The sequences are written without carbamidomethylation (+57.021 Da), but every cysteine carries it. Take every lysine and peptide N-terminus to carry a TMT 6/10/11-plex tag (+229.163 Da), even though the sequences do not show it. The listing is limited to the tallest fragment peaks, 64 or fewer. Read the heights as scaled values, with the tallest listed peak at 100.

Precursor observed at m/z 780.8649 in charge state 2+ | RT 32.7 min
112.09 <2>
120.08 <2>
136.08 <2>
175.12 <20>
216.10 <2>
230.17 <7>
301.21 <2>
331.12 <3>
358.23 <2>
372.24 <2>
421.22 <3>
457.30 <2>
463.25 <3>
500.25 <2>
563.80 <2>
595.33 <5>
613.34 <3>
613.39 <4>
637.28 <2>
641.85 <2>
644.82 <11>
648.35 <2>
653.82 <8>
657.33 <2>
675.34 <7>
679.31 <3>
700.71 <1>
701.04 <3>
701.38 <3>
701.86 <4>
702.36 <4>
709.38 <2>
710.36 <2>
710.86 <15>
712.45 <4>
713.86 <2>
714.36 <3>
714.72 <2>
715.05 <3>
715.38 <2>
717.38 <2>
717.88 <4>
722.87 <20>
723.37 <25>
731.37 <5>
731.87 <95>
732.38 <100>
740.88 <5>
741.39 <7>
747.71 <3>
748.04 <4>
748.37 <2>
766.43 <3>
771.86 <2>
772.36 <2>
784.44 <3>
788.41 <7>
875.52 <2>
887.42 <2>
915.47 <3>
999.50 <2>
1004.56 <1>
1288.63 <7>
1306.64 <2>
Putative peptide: QVGVVYEQDS[+79.9663]Q (0.99)
Error: +5.2 ppm; Matched intensity: 50%; Cleavages seen: 6 of 10; From protein: Trans-1,2-dihydrobenzene-1,2-diol dehydrogenase (dhdh.1, Q7T379); Order not shown by the fragments: G3-V4, Q8-Q11
Assigned peaks:
m/z 136.08: immonium Y
m/z 216.10: y2-98
m/z 230.17: intact tag
m/z 331.12: y3-98
m/z 358.23: b1
m/z 457.30: b2
m/z 613.39: b4
m/z 712.45: b5
m/z 731.87: p-98^2+
m/z 732.38: p-98^2+ iso1
m/z 771.86: p-18^2+
m/z 772.36: p-18^2+ iso1
m/z 875.52: b6
m/z 1004.56: b7

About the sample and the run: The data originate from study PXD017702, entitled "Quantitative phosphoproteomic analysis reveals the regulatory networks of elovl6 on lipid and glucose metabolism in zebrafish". The sample material stems from Danio rerio. Liver lysis in 8 M urea, trypsin digestion, TMT labelling and pooling, high-pH reverse-phase fractionation into 6 fractions, IMAC phosphopeptide enrichment; nanoLC (EASY-nLC 1000) Q Exactive Plus DDA, HCD. For digestion, trypsin was used. Instrument = Q Exactive Plus; fragmentation = HCD.